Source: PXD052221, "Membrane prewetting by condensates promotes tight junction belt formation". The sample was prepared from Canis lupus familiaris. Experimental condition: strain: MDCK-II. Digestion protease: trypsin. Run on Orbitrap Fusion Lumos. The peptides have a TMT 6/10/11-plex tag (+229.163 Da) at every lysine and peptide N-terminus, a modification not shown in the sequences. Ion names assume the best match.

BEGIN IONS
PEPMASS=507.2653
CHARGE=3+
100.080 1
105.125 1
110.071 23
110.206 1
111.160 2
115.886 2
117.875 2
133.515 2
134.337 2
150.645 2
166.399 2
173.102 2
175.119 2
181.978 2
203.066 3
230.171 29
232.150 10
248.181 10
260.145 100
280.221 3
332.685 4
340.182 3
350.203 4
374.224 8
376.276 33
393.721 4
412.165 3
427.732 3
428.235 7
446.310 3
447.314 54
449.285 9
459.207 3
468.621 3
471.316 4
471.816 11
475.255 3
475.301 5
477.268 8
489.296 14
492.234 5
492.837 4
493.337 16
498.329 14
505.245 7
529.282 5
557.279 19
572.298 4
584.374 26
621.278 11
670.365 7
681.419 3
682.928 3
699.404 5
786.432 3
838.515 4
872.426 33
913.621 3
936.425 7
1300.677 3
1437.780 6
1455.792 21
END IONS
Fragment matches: 376.276: y1, 447.314: y2, 584.374: y3, 699.404: y4, 350.203: y4^2, 786.432: y5, 393.721: y5^2, 572.298: y8^2, 492.234: b2, 621.278: b3, 936.425: b6, 428.235: b2-CH4SO, 557.279: b3-CH4SO, 670.365: b4-CH4SO, 872.426: b6-CH4SO, 110.071: immonium H, 230.171: intact tag
Rank 1: M(ox)DEISDHAK
Reliability: high
Calculated mass: 1518.7754 Da
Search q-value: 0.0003
Protein match: Eukaryotic translation initiation factor 5 (EIF5, A0A8C0S8W5)
Measured neutral mass: 1518.774 Da
Order not fixed by the main ion series: none